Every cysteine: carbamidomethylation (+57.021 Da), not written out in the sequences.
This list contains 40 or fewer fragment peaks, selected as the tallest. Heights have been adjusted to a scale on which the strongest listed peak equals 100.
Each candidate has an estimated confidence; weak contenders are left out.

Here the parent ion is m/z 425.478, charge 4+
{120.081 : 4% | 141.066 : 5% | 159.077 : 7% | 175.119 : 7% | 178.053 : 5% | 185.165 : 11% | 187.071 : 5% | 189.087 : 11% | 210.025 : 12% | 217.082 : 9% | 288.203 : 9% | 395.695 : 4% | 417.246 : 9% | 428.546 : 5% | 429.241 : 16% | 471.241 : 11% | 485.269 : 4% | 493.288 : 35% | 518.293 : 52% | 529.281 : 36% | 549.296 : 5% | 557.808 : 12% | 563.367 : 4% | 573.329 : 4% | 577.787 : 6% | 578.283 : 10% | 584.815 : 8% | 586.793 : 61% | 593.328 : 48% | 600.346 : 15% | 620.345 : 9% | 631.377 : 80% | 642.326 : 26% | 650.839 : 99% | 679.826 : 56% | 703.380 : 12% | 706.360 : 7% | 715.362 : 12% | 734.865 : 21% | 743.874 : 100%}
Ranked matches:
- LVGEDAEHRELFRK, probability 99%
Calculated mass: 1697.8849 Da; Intensity explained: 47%; Bonds covered: 7 of 13; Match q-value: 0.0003; From protein: ABC transporter domain-containing protein (CHLRE_15g637761v5, A0A2K3CWL4); Protein positions: 439-452; Protein's organism: Chlamydomonas reinhardtii; Residues the ladder does not order: L1-V2, H8-E10, L11-K14
Labelled peaks:
{120.081 : 4% "imm. F" | 141.066 : 5% "unknown" | 159.077 : 7% "GE-CO internal" | 175.119 : 7% "unknown" | 178.053 : 5% "unknown" | 185.165 : 11% "a2" | 187.071 : 5% "GE internal" | 189.087 : 11% "unknown" | 210.025 : 12% "unknown" | 217.082 : 9% "unknown" | 288.203 : 9% "unknown" | 395.695 : 4% "unknown" | 417.246 : 9% "unknown" | 428.546 : 5% "unknown" | 429.241 : 16% "unknown" | 471.241 : 11% "unknown" | 485.269 : 4% "unknown" | 493.288 : 35% "y7^2" | 518.293 : 52% "unknown" | 529.281 : 36% "unknown" | 549.296 : 5% "y8-NH3^2" | 557.808 : 12% "y8^2" | 563.367 : 4% "y4" | 573.329 : 4% "unknown" | 577.787 : 6% "unknown" | 578.283 : 10% "unknown" | 584.815 : 8% "y9-NH3^2" | 586.793 : 61% "unknown" | 593.328 : 48% "y9^2" | 600.346 : 15% "unknown" | 620.345 : 9% "unknown" | 631.377 : 80% "unknown" | 642.326 : 26% "y10-NH3^2" | 650.839 : 99% "y10^2" | 679.826 : 56% "unknown" | 703.380 : 12% "unknown" | 706.360 : 7% "y11-H2O^2" | 715.362 : 12% "y11^2" | 734.865 : 21% "y12-H2O^2" | 743.874 : 100% "y12^2"}

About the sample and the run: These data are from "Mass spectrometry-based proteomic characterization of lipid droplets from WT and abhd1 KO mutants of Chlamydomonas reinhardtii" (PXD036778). Sample from Chlamydomonas reinhardtii. Recorded for this sample: material: isolated lipid droplets; treatment: nitrogen starvation; genotype: wild type. The proteins were cleaved with trypsin. The data come from Q Exactive HF.